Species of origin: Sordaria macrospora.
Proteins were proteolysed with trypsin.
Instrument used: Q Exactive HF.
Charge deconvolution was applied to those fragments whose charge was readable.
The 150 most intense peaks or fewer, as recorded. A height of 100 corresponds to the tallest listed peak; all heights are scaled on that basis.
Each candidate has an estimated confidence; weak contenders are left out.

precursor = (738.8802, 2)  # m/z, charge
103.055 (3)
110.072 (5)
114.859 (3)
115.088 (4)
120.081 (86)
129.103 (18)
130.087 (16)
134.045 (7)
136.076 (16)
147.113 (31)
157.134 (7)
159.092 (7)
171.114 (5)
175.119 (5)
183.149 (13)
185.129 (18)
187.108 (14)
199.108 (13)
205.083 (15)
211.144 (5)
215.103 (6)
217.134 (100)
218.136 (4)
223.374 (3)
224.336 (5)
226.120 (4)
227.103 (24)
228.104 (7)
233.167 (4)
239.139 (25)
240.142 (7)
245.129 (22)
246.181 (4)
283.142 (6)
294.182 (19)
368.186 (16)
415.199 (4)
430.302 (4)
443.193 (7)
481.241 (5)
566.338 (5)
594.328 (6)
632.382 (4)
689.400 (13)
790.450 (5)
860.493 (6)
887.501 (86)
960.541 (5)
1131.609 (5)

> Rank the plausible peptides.
(-17.03)-QSFPFPTGPQIFK (confidence 0.99)

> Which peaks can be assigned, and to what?
120.081 immonium F, 129.103 y1-H2O, 130.087 y1-NH3, 147.113 y1, 171.114 internal PT-CO, 199.108 internal PT, 217.134 internal FP-CO, 218.136 internal FP-CO isotope, 226.120 internal PQ, 245.129 internal FP, 283.142 internal GPQ, 294.182 y2, 415.199 a4, 443.193 b4, 481.241 internal PTGPQ, 594.328 internal PTGPQI, 632.382 y5, 689.400 y6, 790.450 y7, 887.501 y8

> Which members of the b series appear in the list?
b4.

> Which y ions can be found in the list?
y1, y2, y5, y6, y7 and y8.